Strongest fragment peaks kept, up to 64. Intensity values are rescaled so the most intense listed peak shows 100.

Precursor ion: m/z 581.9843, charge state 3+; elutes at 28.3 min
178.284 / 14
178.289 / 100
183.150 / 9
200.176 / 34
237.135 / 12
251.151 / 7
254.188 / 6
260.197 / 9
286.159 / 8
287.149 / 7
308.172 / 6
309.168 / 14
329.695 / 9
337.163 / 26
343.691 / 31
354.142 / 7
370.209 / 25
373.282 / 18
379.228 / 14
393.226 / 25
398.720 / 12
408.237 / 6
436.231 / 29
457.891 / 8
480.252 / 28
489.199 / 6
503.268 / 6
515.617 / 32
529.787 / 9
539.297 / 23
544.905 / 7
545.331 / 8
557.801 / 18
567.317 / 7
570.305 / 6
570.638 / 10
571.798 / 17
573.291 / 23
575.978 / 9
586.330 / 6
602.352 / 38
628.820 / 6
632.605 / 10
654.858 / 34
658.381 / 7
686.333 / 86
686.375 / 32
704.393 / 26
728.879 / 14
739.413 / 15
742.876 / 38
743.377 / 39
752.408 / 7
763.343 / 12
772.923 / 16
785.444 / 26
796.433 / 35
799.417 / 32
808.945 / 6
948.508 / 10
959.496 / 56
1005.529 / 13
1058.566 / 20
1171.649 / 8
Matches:
* GAAHVHLVYGHGGDLLK (high, 99%)
Monoisotopic mass: 1742.9216 Da
Precursor mass error: +5.4 ppm
Backbone bonds with an ion: 15 of 16
Taxon: Escherichia coli
Measured neutral mass: 1742.931 Da
Specificity: one end was not made by the enzyme
Order not shown by the fragments: G1-A2
Assigned peaks:
178.284 / 14 (n/a)
178.289 / 100 (n/a)
183.150 / 9 (n/a)
200.176 / 34 (n/a)
237.135 / 12 (internal HV)
251.151 / 7 (internal HL)
254.188 / 6 (n/a)
260.197 / 9 (y2)
286.159 / 8 (n/a)
287.149 / 7 (b6(2+))
308.172 / 6 (internal AHV)
309.168 / 14 (a4)
329.695 / 9 (n/a)
337.163 / 26 (b4)
343.691 / 31 (b7(2+))
354.142 / 7 (n/a)
370.209 / 25 (y7(2+))
373.282 / 18 (y3)
379.228 / 14 (n/a)
393.226 / 25 (b8(2+))
398.720 / 12 (y8(2+))
408.237 / 6 (a5)
436.231 / 29 (b5)
457.891 / 8 (n/a)
480.252 / 28 (y9(2+))
489.199 / 6 (n/a)
503.268 / 6 (b10(2+))
515.617 / 32 (y14(3+))
529.787 / 9 (y10(2+))
539.297 / 23 (y15(3+))
544.905 / 7 (n/a)
545.331 / 8 (y5)
557.801 / 18 (n/a)
567.317 / 7 (n/a)
570.305 / 6 (n/a)
570.638 / 10 (n/a)
571.798 / 17 (b11(2+))
573.291 / 23 (b6)
575.978 / 9 (prec-18(3+))
586.330 / 6 (y11(2+))
602.352 / 38 (y6)
628.820 / 6 (b13(2+))
632.605 / 10 (n/a)
654.858 / 34 (y12(2+))
658.381 / 7 (a7)
686.333 / 86 (b14(2+))
686.375 / 32 (b7)
704.393 / 26 (y13(2+))
728.879 / 14 (n/a)
739.413 / 15 (y7)
742.876 / 38 (b15(2+))
743.377 / 39 (b15(2+) M+1)
752.408 / 7 (n/a)
763.343 / 12 (n/a)
772.923 / 16 (y14(2+))
785.444 / 26 (b8)
796.433 / 35 (y8)
799.417 / 32 (b16(2+))
808.945 / 6 (n/a)
948.508 / 10 (b9)
959.496 / 56 (y9)
1005.529 / 13 (b10)
1058.566 / 20 (y10)
1171.649 / 8 (y11)

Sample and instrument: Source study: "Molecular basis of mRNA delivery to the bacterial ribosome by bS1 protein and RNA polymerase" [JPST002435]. Biological source: Escherichia coli. Sample details: fraction: peptide SEC fraction 6. The protease used was trypsin. The instrument in this experiment was Orbitrap Fusion Lumos; ions were fragmented by HCD.